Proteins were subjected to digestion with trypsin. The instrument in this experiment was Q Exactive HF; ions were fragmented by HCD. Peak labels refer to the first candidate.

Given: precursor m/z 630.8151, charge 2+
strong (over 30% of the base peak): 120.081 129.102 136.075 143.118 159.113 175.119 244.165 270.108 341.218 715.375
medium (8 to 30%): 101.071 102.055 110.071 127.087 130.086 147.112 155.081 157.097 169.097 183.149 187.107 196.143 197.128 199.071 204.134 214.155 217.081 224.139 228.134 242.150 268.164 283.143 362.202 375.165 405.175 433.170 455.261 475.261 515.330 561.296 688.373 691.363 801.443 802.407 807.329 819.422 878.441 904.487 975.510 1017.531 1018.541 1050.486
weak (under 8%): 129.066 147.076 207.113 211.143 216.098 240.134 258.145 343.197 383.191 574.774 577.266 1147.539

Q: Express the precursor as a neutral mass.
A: Taking the proton mass 1.00728 off the m/z and then multiplying by 2 gives 1259.616 Da.

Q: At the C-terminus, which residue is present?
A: K, that is, lysine.

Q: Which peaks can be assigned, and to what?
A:
- 341.22: y3
- 270.11: internal PGD
- 129.10: y1-H2O
- 715.38: y6
- 136.08: Imm-Y
- 244.17: y2
- 1050.49: y9
- 147.11: y1
- 878.44: y7
- 433.17: internal PGDY
- 268.16: b3
- 183.15: a2
- 130.09: y1-NH3
- 375.17: internal PYN
- 455.26: y4
- 1147.54: y10
- 211.14: b2
- 383.19: b4

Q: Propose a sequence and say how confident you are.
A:
  IPGDYPYNPPK - secure

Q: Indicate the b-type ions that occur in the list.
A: b2, b3 and b4.